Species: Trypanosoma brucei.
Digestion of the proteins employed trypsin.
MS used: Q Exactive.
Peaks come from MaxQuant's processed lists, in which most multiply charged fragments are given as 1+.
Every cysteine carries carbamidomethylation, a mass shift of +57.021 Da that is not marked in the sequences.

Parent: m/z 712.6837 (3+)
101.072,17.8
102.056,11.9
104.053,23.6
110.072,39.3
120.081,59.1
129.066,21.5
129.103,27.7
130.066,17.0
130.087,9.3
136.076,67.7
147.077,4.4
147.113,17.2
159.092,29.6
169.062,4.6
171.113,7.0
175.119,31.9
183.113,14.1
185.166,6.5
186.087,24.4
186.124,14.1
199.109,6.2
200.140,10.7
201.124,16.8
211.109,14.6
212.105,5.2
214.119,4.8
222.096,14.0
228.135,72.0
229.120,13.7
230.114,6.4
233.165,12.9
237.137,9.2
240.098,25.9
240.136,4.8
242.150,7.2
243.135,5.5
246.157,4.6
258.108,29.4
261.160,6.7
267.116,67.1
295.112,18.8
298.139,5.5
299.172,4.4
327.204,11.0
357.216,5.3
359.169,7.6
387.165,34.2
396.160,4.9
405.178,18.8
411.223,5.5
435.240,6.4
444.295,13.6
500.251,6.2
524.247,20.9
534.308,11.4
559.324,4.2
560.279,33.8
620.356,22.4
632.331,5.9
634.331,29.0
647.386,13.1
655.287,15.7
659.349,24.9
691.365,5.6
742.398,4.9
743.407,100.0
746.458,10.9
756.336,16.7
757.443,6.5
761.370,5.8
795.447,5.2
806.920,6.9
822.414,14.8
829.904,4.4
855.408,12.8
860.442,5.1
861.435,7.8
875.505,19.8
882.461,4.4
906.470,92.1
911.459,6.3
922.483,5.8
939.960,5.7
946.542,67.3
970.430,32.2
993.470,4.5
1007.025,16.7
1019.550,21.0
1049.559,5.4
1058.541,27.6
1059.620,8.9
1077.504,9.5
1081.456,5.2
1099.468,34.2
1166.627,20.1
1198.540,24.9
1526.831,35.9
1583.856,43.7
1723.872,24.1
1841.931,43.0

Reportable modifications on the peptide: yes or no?
None to report.

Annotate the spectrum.
imm(Q) 101.072
imm(E) 102.056
imm(M) 104.053
imm(H) 110.072
imm(Y) 136.076
y1 175.119
a2 267.116
b2 295.112
b3 396.160
y3 435.240
y4 534.308
y5 647.386
y13++ 742.398
y6 746.458
y14++ 806.920
y7 875.505
y8 946.542
y9 1059.620
y15-NH3 1723.872
y16 1841.931

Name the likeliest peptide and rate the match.
#1 MYTQETGEHIAEVIVYPR: 99%

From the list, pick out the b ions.
b2 and b3.